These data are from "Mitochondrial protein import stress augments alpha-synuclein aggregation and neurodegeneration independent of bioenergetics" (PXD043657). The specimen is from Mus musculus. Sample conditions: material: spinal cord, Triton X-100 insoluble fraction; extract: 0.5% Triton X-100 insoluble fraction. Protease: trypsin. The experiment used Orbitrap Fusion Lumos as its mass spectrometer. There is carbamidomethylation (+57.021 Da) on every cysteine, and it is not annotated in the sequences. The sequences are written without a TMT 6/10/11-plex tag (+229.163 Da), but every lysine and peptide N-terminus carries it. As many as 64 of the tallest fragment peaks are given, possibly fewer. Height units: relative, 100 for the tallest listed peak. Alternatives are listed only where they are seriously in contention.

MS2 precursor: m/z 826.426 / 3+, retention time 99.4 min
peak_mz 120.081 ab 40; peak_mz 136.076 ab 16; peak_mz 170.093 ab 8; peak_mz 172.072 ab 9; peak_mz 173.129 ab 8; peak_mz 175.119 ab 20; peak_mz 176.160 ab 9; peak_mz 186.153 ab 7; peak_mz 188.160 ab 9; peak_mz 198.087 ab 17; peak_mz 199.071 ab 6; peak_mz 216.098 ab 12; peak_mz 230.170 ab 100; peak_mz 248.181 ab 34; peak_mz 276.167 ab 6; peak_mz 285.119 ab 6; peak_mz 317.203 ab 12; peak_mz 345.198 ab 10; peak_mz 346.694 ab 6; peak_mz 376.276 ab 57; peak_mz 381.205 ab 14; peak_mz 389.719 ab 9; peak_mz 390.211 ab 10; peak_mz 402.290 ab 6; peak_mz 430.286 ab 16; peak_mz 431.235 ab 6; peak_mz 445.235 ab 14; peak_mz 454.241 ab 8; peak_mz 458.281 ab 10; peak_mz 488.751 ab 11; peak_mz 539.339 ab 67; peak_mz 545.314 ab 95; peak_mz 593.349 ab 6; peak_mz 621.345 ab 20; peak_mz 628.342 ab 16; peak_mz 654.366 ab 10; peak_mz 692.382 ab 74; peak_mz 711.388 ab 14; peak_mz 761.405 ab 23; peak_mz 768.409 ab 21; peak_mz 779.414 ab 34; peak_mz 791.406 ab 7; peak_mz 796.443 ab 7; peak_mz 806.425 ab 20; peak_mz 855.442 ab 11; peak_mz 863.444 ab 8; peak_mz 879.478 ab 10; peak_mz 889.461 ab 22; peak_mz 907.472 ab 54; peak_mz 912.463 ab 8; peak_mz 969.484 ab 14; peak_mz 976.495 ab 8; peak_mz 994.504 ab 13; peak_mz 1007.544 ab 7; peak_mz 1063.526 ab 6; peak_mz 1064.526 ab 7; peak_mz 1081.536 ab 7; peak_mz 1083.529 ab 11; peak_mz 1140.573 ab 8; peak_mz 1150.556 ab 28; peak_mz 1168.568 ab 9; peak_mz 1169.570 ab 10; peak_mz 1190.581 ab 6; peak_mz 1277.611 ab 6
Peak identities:
120.08: immonium F
136.08: immonium Y
172.07: internal NG
198.09: internal SQ-H2O
216.10: internal SQ
230.17: whole tag
317.20: b1
376.28: y1
402.29: a2
430.29: b2
539.34: y2
545.31: b3
654.37: y3
692.38: b4
711.39: y4
761.41: b5-H2O
768.41: y5
779.41: b5
855.44: y6
879.48: a6
889.46: b6-H2O
907.47: b6
912.46: y7
969.48: y8
976.50: b7-H2O
994.50: b7
1063.53: b8-H2O
1064.53: b8-H2O 13C
1081.54: b8
1083.53: y9
1140.57: a9
1150.56: b9-H2O
1168.57: b9
1169.57: b9 13C
Possible peptides:
  SLDFSQSSSLLNGGSGGDYK 0.99
Formula: C101[13C]8H171N25[15N]2O38; Theoretical neutral mass: 2476.2487 Da; Explained intensity: 73%; Bonds covered: 18 of 19; Species: Mus musculus; Neutral mass: 2476.256 Da; Order taken from the database: none